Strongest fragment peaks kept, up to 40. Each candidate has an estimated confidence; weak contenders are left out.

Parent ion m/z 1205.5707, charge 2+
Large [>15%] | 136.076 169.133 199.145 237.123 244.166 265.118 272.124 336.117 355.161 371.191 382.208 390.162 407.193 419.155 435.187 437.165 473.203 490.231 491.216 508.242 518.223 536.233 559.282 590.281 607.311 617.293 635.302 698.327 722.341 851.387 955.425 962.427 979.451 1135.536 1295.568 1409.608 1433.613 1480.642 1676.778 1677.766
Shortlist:
1) TYGDVVVPVANC(+57.02)GVQEYNSNPK: 0.99
Chemical formula: C104H160N28O36S; Theoretical neutral mass: 2409.1271 Da; Matched intensity: 77%; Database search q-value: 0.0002; Observed mass: 2409.127 Da
Fragment matches: 244.17 y2+; 559.28 y5+; 722.34 y6+; 851.39 y7+; 979.45 y8+; 1135.54 y10+; 1295.57 y11+; 1409.61 y12+; 1480.64 y13+; 1676.78 y15+; 265.12 b2+; 437.17 b4+; 536.23 b5+; 635.30 b6+; 962.43 y8-NH3+; 419.16 b4-H2O+; 518.22 b5-H2O+; 617.29 b6-H2O+; 237.12 a2+; 508.24 a5+; 607.31 a6+; 199.15 int VV; 272.12 int GDV; 336.12 int YGD; 371.19 int GDVV; 382.21 int PVAN; 435.19 int YGDV; 136.08 imm. Y

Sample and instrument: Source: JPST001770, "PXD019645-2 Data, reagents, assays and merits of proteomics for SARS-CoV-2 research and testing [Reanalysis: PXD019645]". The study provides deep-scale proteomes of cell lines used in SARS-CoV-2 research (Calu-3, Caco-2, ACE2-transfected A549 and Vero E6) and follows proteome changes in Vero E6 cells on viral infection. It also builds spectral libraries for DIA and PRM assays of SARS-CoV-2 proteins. The protease used was trypsin. Acquisition was done on Orbitrap Fusion Lumos.